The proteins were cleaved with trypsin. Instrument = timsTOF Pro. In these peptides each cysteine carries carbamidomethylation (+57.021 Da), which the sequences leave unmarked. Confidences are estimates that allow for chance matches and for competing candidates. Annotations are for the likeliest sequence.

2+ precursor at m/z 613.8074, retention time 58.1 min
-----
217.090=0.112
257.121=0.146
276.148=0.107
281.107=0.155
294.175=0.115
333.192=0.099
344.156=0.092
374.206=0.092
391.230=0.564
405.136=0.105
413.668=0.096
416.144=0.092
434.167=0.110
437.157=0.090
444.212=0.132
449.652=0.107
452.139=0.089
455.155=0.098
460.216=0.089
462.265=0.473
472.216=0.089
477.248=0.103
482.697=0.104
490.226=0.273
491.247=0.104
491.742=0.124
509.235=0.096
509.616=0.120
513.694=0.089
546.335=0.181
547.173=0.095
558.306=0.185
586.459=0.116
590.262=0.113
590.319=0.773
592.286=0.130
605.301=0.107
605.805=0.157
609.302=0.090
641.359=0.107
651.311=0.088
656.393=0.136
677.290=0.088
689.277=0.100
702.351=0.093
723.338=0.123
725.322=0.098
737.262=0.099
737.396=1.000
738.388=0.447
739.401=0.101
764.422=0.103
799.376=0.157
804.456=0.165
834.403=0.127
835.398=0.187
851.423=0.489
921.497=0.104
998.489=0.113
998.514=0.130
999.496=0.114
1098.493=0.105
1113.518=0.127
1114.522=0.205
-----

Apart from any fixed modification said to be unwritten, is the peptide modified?
None.

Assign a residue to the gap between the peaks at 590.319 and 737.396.
Subtraction gives 147.077, which matches the residue mass of phenylalanine (F) (147.068).

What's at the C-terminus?
K = lysine.

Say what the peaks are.
y2 +FK 294.18 | y3 +P 391.23 | y4 +A 462.27 | y6 +GA 590.32 | y7 +F 737.40 | y8 +N 851.42 | y9 +F 998.51 | y10 +D 1113.52 | b4 490.23 | y3-17 374.21 | y8-17 834.40 | y9-17(2+) 491.25 | b4-18 472.22 | b6-17 677.29 | precursor-17(2+) 605.30 | precursor-17(2+) M+1 605.81

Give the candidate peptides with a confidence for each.
LDFNFGAAPFK (99%)

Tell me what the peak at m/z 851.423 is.
m/z 851.423 is due to y8, that is, the last 8 residues (NFGAAPFK), charge 1+.

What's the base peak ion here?
m/z 737.396 is identified as y7, representing the last 7 residues (FGAAPFK), charge 1+.